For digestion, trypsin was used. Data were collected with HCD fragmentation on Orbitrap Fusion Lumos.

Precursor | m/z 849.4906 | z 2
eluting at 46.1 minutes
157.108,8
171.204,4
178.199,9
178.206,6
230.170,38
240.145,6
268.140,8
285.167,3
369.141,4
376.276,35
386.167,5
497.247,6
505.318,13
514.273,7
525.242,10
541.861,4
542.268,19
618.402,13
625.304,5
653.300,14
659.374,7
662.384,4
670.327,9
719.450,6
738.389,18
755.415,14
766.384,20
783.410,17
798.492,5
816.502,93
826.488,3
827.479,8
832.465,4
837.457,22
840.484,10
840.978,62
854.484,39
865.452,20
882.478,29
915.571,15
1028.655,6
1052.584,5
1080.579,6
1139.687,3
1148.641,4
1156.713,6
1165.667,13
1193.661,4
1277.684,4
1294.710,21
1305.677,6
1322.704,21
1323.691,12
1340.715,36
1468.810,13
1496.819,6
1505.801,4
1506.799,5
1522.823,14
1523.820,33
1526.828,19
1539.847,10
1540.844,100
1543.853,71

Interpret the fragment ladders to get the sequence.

In neutral form, the 2+ precursor at m/z 849.4906 has a mass of 1696.967 Da.

Start at 19.018 (water plus a proton) and follow the y series from the C-terminus:
y1 376.276: +357.258 = K(+229.16)
y2 505.318: +129.042 = E
y3 618.402: +113.084 = L/I
y4 719.450: +101.048 = T
y5 816.502: +97.052 = P
y6 915.571: +99.069 = V
y7 1028.655: +113.084 = L/I
y8 1156.713: +128.058 = Q
Difference between MH+ and the last y ion: 541.26 = a gap, left open

b ions in order from the N-terminus, measured from a proton (1.007):
b2 285.167: +284.160 = possibly Q + R (order not shown)
b4 542.268: +257.101 = possibly A + W, or C(+57.02) + P, or E + Q (order not shown)
b5 670.327: +128.059 = Q
b6 783.410: +113.083 = L/I
b7 882.478: +99.068 = V
b9 1080.579: +198.101 = possibly P + T (order not shown)
b10 1193.661: +113.082 = L/I
b11 1322.704: +129.043 = E
What remains between the final b ion and the whole peptide (MH+, less water)? 357.26 = K(+229.16)

These singly charged ions give only part of the sequence: [284.160 Da][257.101 Da]QLVPTLEK(tmt). L is written for L/I.

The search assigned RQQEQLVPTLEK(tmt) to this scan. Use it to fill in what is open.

284.160: RQ, 284.160 by calculation
257.101: QE, 257.101 by calculation
Its calculated mass is 1696.967 Da, and the precursor gives 1696.967.

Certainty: confident
Assigned peaks:
- 230.170: intact tag
- 268.140: b2-NH3+
- 285.167: b2+
- 376.276: y1+
- 386.167: int(QQE)
- 505.318: y2+
- 514.273: a4+
- 525.242: b4-NH3+
- 542.268: b4+
- 618.402: y3+
- 653.300: b5-NH3+
- 670.327: b5+
- 719.450: y4+
- 755.415: a6+
- 766.384: b6-NH3+
- 783.410: b6+
- 798.492: y5-H2O+
- 816.502: y5+
- 840.484: precursor-H2O++
- 840.978: precursor-NH3++
- 854.484: a7+
- 865.452: b7-NH3+
- 882.478: b7+
- 915.571: y6+
- 1028.655: y7+
- 1052.584: a9+
- 1080.579: b9+
- 1139.687: y8-NH3+
- 1156.713: y8+
- 1165.667: a10+
- 1193.661: b10+
- 1294.710: a11+
- 1305.677: b11-NH3+
- 1322.704: b11+